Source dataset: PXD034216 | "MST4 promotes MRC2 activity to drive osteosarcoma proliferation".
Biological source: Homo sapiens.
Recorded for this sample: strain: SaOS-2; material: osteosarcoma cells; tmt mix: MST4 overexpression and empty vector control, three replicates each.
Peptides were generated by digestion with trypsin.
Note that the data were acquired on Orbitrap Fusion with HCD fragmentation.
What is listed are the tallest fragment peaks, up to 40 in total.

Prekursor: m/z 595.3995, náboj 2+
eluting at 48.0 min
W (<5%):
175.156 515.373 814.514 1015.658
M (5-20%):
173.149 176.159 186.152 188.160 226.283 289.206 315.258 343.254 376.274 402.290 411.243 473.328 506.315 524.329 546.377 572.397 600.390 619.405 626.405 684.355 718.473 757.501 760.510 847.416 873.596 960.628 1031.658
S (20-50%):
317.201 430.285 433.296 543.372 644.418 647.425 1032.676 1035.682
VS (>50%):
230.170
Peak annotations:
y1	376.274
y2	433.296
y3	546.377
y4	647.425
y5	760.510
y6	873.596
b1	317.201
b2	430.285
b3	543.372
b4	644.418
b5	757.501
b6	814.514
b4-H2O	626.405
a1	289.206
a2	402.290
a3	515.373
whole tag	230.170
Assignment: [+229.1629]-SLLTLGK[+229.1629] [near certain]
Modifications: a TMT 6/10/11-plex tag on the N-terminus and a TMT 6/10/11-plex tag on K7
Calculated monoisotopic mass: 1188.7848 Da
Matched intensity: 62%
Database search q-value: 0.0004
Order not shown by the fragments: none